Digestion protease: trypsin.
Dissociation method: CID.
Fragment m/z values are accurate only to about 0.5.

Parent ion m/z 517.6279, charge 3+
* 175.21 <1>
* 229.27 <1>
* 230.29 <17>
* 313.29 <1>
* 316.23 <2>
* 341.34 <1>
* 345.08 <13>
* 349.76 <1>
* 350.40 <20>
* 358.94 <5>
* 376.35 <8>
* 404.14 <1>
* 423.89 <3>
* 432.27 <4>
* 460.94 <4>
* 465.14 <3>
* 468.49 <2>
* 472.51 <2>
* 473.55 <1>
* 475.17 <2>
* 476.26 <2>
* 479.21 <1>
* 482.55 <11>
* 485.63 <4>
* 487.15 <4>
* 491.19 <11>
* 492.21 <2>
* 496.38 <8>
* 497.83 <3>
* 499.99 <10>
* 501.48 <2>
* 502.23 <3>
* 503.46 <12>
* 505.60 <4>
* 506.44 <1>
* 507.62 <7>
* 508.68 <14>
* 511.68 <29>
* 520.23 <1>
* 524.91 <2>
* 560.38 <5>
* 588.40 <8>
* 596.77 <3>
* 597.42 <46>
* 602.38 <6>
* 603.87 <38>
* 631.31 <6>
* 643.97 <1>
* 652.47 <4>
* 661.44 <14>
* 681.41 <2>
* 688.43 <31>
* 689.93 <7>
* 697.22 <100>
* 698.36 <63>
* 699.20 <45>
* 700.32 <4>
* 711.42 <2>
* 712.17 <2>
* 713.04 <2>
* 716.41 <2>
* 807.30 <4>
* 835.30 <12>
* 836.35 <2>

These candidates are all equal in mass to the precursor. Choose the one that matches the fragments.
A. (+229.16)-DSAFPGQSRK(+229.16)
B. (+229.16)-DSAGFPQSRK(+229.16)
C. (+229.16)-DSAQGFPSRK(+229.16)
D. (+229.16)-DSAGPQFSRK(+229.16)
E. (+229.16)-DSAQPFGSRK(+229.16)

Pick C, (+229.16)-DSAQGFPSRK(+229.16).

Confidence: confident, 99%
Ions assigned: {"b1 or b5²⁺": 345.08, "y7³⁺": 350.40, "y1": 376.35, "y6²⁺": 460.94, "b3": 503.46, "p-H2O³⁺": 511.68, "y7²⁺": 524.91, "y8²⁺": 560.38, "b9²⁺": 588.40, "y3-NH3": 602.38, "y9²⁺": 603.87, "b4": 631.31, "b5": 688.43, "y4": 716.41, "b6": 835.30, "b6 iso1": 836.35}